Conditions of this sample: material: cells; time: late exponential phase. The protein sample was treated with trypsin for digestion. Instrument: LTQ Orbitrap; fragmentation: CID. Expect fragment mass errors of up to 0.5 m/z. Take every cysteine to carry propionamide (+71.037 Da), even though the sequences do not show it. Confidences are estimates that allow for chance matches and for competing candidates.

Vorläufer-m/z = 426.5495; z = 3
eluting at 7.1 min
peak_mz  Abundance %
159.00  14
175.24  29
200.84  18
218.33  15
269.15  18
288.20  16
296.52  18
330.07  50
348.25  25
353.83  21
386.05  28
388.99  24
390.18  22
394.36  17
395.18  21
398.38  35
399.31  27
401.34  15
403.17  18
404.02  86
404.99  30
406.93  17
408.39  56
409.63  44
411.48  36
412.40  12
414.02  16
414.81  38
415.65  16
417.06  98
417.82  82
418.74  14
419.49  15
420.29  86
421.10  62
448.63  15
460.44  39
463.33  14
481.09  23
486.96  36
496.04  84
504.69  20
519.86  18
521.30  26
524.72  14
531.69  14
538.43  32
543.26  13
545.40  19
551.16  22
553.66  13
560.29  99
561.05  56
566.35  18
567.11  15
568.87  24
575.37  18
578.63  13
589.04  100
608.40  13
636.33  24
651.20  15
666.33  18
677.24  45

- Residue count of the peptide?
  12 amino acid residues.

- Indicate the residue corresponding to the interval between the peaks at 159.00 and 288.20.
  Between the peaks lies a gap of 129.20, matching glutamate (E), for which the residue mass is 129.04.

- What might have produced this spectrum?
  #1 TGEALGTSEKER (very strong, 99%)

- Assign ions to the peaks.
  589.04 is y11^2, 560.29 is y10^2, 404.02 is y7^2, 496.04 is y9^2, 460.44 is y8^2, 414.81 is b9-H2O^2, 175.24 is y1, 288.20 is b3, 159.00 is b2, 543.26 is y4-H2O or b11-H2O^2

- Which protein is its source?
  Peptide ABC transporter substrate-binding protein (CPZ25_010115, A0A4P9CA58), residues 163 to 174.

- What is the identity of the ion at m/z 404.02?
  At m/z 404.02 the ion is y7^2, which denotes the last 7 residues (GTSEKER), charge 2+.